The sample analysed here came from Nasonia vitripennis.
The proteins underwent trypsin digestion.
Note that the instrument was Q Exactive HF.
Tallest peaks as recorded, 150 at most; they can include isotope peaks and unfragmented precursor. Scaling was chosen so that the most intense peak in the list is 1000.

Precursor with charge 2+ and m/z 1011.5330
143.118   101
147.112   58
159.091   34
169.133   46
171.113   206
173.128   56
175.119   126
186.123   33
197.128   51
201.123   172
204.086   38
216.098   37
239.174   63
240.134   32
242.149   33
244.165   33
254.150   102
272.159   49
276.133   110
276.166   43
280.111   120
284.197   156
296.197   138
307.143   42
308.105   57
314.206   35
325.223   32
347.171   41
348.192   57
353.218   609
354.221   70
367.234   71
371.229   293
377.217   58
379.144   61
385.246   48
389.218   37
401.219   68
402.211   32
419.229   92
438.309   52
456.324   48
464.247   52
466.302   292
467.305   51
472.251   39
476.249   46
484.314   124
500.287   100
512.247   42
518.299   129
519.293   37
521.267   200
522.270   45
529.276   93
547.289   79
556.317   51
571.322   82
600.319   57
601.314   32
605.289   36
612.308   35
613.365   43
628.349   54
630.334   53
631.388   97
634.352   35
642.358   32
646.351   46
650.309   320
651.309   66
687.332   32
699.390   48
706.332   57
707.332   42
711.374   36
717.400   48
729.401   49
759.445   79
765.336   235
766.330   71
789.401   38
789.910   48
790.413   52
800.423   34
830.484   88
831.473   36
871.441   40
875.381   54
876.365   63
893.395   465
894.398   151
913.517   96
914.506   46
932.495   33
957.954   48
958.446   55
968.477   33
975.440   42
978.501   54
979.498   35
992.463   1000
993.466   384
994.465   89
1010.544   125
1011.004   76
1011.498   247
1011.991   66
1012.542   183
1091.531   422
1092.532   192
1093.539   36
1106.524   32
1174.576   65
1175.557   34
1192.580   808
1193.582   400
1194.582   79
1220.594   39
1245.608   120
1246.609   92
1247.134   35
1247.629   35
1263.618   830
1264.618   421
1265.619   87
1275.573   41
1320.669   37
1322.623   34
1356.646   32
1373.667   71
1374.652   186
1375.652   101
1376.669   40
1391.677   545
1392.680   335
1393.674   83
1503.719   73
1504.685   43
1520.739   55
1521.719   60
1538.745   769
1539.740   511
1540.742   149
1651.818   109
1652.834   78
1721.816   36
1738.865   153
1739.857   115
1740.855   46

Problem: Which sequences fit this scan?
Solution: AVISLFQATVVQDEGSTTR
Match probability: 99%

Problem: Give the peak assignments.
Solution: {"175.12": "y1", "276.17": "y2", "377.22": "y3", "464.25": "y4", "521.27": "y5", "650.31": "y6", "765.34": "y7", "893.40": "y8", "992.46": "y9", "1091.53": "y10", "1192.58": "y11", "1263.62": "y12", "1391.68": "y13", "1538.75": "y14", "1651.82": "y15", "1738.87": "y16", "171.11": "b2", "284.20": "b3", "371.23": "b4", "484.31": "b5", "759.45": "b7", "830.48": "b8", "875.38": "y8-H2O", "876.37": "y8-NH3", "975.44": "y9-NH3", "1174.58": "y11-H2O", "1175.56": "y11-NH3", "1245.61": "y12-H2O", "1373.67": "y13-H2O", "1374.65": "y13-NH3", "687.33": "y13-H2O²⁺", "1520.74": "y14-H2O", "1521.72": "y14-NH3", "353.22": "b4-H2O", "466.30": "b5-H2O", "613.37": "b6-H2O", "913.52": "b9-H2O", "914.51": "b9-NH3", "143.12": "a2", "173.13": "IS-CO internal", "201.12": "IS internal", "254.15": "ATV-H2O internal", "272.16": "ATV internal", "276.13": "FQ internal", "296.20": "ISL-H2O internal", "314.21": "ISL internal", "347.17": "FQA internal", "348.19": "SLF internal", "389.22": "LFQ internal", "476.25": "SLFQ internal", "354.22": "b4-H2O iso1", "467.31": "b5-H2O iso1", "522.27": "y5 iso1", "651.31": "y6 iso1", "894.40": "y8 iso1", "993.47": "y9 iso1", "994.47": "y9 iso2", "1092.53": "y10 iso1", "1093.54": "y10 iso2", "1193.58": "y11 iso1", "1194.58": "y11 iso2", "1246.61": "y12-H2O iso1", "1264.62": "y12 iso1", "1265.62": "y12 iso2", "1375.65": "y13-NH3 iso1", "1392.68": "y13 iso1", "1393.67": "y13 iso2", "1539.74": "y14 iso1", "1540.74": "y14 iso2", "1652.83": "y15 iso1", "1739.86": "y16 iso1", "1740.86": "y16 iso2"}